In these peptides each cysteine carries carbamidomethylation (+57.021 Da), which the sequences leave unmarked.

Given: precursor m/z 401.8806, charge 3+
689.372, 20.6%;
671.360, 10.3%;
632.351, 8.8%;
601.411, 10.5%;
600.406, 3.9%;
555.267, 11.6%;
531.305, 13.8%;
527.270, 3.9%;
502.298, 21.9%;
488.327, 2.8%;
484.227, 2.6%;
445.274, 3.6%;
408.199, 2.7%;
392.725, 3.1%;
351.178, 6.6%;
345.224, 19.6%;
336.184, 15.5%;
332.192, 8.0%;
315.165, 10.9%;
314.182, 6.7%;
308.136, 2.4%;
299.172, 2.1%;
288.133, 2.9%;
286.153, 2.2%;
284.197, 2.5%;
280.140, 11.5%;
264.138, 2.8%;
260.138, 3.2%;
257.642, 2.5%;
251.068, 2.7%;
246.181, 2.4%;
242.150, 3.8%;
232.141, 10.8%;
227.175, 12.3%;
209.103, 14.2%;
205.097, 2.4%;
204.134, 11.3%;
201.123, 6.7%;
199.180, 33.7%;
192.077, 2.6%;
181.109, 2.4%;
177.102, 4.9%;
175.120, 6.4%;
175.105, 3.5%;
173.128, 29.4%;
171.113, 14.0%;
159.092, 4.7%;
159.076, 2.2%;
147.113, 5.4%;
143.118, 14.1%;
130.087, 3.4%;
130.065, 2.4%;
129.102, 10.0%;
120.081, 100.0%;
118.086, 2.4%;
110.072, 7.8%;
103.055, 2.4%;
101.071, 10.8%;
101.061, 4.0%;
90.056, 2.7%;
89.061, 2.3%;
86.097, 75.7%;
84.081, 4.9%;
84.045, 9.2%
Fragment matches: y1 +K (147.113), y2 +G (204.134), y3 +Q (332.192), y4 +L (445.274), y5 +G (502.298), b2 +AH (209.103), b3 +A (280.140), b4 +A (351.178), b6 +FG (555.267), y1-18 (129.102), y1-17 (130.087), y3-18 (314.182), y3-17 (315.165), a2 (181.109), a6 (527.270), internal-FG-28 (177.102), internal-FG (205.097), internal-LQ (242.150), internal-GLQ (299.172), Q-17 immonium (84.045), K-17 immonium (84.081), L/I immonium (86.097), Q immonium (101.071), H immonium (110.072), F immonium (120.081)
Peptide: AHAAFGFGLQGK
Est. probability: 0.99
Elemental formula: C56H82N16O14
Calculated monoisotopic mass: 1202.6196 Da
Explained intensity: 55%
Backbone bonds with an ion: 9 of 11
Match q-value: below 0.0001
Protein: Outer membrane protein beta-barrel domain-containing protein (MXAN_7340, Q1CVX0)
Taxon: Myxococcus xanthus
Precursor neutral mass: 1202.620 Da
Order taken from the database: A1-H2, F5-G6
Probably mixed in: LGTWLGR/2 at m/z 401.73, with b2 (171.113), y1 (175.120), y2 (232.141), y3 (345.224), y4 (531.305), y5 (632.351), y6 (689.372)

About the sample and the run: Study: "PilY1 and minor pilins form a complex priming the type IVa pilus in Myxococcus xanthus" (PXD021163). The sample analysed here came from Myxococcus xanthus DK 1622. Experimental condition: strain: DK1622 derivative. The digesting enzyme was trypsin. The mass spectrometer used for acquisition was Q Exactive.